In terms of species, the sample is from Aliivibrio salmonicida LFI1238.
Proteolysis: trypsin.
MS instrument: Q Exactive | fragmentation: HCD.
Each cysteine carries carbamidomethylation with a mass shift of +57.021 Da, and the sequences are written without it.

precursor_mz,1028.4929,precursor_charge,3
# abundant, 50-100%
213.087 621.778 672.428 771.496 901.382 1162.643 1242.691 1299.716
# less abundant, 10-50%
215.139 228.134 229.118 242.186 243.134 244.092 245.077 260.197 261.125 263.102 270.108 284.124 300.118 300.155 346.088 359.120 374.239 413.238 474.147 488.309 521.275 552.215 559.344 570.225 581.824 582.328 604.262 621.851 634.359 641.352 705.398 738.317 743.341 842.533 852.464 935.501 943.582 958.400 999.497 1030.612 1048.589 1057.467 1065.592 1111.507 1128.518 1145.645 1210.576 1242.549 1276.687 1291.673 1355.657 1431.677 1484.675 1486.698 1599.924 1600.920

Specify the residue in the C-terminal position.
Residue: lysine (K).

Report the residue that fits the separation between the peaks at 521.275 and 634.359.
The two peaks differ by 113.084; this matches leucine or isoleucine (L/I), residue mass 113.084.

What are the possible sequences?
1. SGHSSNPAYGVNALEIMNEIM[Oxidation]FALM[Oxidation]NLK [99%]

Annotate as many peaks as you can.
242.186	y2-H2O+
260.197	y2+
374.239	y3+
521.275	y4+
552.215	b6-H2O+
570.225	b6+
621.778	b13++
634.359	y5+
705.398	y6+
738.317	b8+
852.464	y7+
901.382	b9+
935.501	y8-CH4SO+
958.400	b10+
999.497	y8+
1048.589	y9-CH4SO+
1057.467	b11+
1242.549	b13+
1291.673	y11-CH4SO+
1484.675	b15+
1486.698	y12+

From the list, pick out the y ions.
y2, y3, y4, y5, y6, y7, y8 and y12.

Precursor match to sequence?
The m/z should be 1028.4927 in theory, so the error is +0.2 ppm.

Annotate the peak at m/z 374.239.
m/z: 374.239 | Ion: y3+ | Description: the last 3 residues (NLK), charge 1+

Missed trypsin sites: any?
The peptide contains none.